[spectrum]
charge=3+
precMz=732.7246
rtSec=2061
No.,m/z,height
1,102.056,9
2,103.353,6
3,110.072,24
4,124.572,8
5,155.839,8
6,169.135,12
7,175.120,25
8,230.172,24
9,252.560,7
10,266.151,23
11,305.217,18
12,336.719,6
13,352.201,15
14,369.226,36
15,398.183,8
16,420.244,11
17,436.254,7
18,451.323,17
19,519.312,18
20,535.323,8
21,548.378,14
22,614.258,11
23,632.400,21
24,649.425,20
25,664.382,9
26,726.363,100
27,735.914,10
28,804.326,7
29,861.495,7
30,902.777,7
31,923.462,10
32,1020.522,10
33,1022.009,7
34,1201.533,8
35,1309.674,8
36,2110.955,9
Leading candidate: [TMTpro]-MVEMQK[TMTpro]DPMEPPR 99%
Mods: a TMTpro tag on the N-terminus and a TMTpro tag on K6
Chemical formula: C82[13C]14H160N20[15N]4O27S3
Precursor mass error: +5.5 ppm
Explained intensity: 44%
Cleavages seen: 6 of 12
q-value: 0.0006
Protein match: SNW domain-containing protein 1 (Snw1, A0A0B4J1E2)
Residues: 199-211
Observed mass: 2195.152 Da
Identified fragments:
mz,ion
102.056,imm(E)
175.120,y1
305.217,whole tag
352.201,y3-17
369.226,y3
436.254,b1
535.323,b2
726.363,y6
735.914,b7^2
923.462,b5

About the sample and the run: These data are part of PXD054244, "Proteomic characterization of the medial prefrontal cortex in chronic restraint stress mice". Material from Mus musculus was analysed. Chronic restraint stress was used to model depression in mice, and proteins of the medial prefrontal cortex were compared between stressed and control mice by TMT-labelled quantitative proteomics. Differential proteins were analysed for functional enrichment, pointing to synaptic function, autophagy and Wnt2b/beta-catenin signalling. Conditions of this sample: material: medial prefrontal cortex. Digestion protease: trypsin. Instrument = Orbitrap Fusion Lumos.